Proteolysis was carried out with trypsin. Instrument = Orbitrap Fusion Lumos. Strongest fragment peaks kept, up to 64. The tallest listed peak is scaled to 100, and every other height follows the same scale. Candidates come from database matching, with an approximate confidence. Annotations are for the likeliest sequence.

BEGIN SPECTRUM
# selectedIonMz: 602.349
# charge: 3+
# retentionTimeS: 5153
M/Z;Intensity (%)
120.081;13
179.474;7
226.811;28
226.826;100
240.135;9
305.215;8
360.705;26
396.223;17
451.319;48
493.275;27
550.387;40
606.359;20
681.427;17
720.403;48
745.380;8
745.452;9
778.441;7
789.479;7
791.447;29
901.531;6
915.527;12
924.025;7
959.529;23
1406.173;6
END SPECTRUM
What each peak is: 451.32 (y1 +K(+304.21)), 550.39 (y2 +V), 681.43 (y3 +M), 915.53 (y5 +SF), 493.28 (b2 +(+304.21)-GM), 606.36 (b3 +I), 720.40 (b4 +N), 959.53 (b7-H2O), 120.08 (F immonium), 305.22 (intact tag)
Ranked matches:
#1 (+304.21)-GMINAVSFMVK(+304.21) | 0.99
PTMs: a TMTpro tag on the N-terminus and a TMTpro tag on K11
Theoretical neutral mass: 1804.0236 Da
Measured neutral mass: 1804.025 Da
Residues the ladder does not order: G1-M2, A5-V6, S7-F8